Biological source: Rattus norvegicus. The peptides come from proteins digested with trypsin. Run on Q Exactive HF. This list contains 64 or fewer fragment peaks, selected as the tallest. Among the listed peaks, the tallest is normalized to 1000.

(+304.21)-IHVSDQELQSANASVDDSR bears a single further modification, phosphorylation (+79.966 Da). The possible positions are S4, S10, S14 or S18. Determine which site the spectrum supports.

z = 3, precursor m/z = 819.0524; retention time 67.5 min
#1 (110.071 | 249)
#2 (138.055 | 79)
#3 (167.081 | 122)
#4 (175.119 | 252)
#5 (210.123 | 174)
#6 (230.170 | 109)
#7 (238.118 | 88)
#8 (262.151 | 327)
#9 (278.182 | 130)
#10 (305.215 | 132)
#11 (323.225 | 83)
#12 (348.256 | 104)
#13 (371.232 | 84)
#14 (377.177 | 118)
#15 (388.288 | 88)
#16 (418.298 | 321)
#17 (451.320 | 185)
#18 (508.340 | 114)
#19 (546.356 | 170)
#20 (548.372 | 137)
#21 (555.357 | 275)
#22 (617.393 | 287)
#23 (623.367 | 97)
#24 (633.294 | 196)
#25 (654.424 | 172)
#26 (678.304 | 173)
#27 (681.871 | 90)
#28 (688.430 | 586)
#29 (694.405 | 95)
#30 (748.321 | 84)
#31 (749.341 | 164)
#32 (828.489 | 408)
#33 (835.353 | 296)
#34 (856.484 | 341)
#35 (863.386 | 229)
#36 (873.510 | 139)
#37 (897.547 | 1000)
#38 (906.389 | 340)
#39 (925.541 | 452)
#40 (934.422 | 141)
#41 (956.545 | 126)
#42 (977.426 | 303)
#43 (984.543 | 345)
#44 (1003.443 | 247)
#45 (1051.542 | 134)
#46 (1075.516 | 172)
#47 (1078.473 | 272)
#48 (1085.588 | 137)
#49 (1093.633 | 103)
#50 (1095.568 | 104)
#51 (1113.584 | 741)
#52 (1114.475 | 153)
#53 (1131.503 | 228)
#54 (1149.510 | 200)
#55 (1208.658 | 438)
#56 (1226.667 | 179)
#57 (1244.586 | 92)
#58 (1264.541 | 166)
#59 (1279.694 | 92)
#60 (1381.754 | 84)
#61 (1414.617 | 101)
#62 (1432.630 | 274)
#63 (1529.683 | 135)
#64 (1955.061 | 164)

A fit to y6 at 678.304, y7 at 749.341 and y8 at 863.386 is obtained with S10 and not with S14. Agreement with b5 at 856.484, b6 at 984.543 and b7 at 1113.584 is found for S10 but not for S4. Checked against y2 at 262.151, y6 at 678.304 and y8 at 863.386: S10 fits, no fit for S18. With the modification at S10, the peptide reads (+304.21)-IHVSDQELQS(+79.97)ANASVDDSR.

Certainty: 99%
Ions assigned: {"110.071": "imm. H", "175.119": "y1", "262.151": "y2", "278.182": "b2++", "305.215": "whole tag", "371.232": "b4++", "377.177": "y3", "418.298": "b1", "555.357": "b2", "654.424": "b3", "678.304": "y6", "749.341": "y7", "828.489": "a5", "856.484": "b5", "863.386": "y8", "934.422": "y9", "956.545": "a6", "984.543": "b6", "1003.443": "y10-H3PO4", "1085.588": "a7", "1095.568": "b7-H2O", "1113.584": "b7", "1131.503": "y11-H3PO4", "1208.658": "b8-H2O", "1226.667": "b8", "1244.586": "y12-H3PO4"}